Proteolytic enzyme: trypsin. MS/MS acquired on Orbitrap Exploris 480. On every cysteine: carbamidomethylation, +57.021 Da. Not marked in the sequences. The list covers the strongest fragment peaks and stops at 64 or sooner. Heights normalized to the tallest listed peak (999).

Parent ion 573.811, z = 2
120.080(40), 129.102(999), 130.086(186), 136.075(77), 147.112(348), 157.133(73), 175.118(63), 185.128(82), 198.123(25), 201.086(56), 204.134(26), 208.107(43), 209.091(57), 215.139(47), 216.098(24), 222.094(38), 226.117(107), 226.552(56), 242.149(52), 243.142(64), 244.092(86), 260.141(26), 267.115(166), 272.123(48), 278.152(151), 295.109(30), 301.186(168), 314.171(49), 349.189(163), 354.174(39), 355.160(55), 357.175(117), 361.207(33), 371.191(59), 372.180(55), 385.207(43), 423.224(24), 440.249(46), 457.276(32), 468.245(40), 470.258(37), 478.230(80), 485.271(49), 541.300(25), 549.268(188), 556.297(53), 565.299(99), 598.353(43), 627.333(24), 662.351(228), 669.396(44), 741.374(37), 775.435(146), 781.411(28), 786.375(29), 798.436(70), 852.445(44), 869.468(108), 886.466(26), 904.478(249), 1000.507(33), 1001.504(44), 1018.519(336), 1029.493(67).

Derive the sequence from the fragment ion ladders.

The precursor is at m/z 573.811, its charge is 2+, and its neutral mass is 1145.607 Da.

y series, read from the C-terminus, starting from water plus a proton (19.018):
y1 147.112: +128.094 = K
y2 278.152: +131.040 = M
y3 349.189: +71.037 = A
y4 478.230: +129.041 = E
y5 549.268: +71.038 = A
y6 662.351: +113.083 = L/I
y7 775.435: +113.084 = L/I
y8 904.478: +129.043 = E
y9 1018.519: +114.041 = N
Remainder from the last y ion to MH+: 128.10 = K

The b-ion series, read from the N-terminus, with a start of 1.007 (one proton):
b2 243.142: +242.135 = a gap consistent with E + L/I, or K + N
b4 485.271: +242.129 = a gap consistent with E + L/I, or K + N
b5 598.353: +113.082 = L/I
b6 669.396: +71.043 = A
b7 798.436: +129.040 = E
b8 869.468: +71.032 = A
b9 1000.507: +131.039 = M
Going from the last b ion to the whole peptide (MH+ minus water): 128.10 = K

The spectrum is assigned to KNEIIAEAMK, calculated mass 1145.611 Da. The masses do not tell L from I, so that choice is not read from the ladders.

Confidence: 99%
Assignments:
y1 147.112
y2 278.152
y3 349.189
y4 478.230
y5 549.268
y6 662.351
y7 775.435
y8 904.478
y9 1018.519
b2 243.142
b4 485.271
b5 598.353
b6 669.396
b7 798.436
b8 869.468
b9 1000.507
y1-H2O 129.102
y1-NH3 130.086
y2-H2O 260.141
y8-H2O 886.466
b2-NH3 226.117
b3-H2O 354.174
b3-NH3 355.160
b4-NH3 468.245
b7-NH3 781.411
b8-NH3 852.445
a4 457.276
p-NH3++ 565.299
internal IA-CO 157.133
internal IA 185.128
internal AE 201.086
internal NE-CO 216.098
internal NE 244.092
internal AEA 272.123
internal IAE 314.171
internal NEI 357.175
internal IAEA 385.207
internal NEII 470.258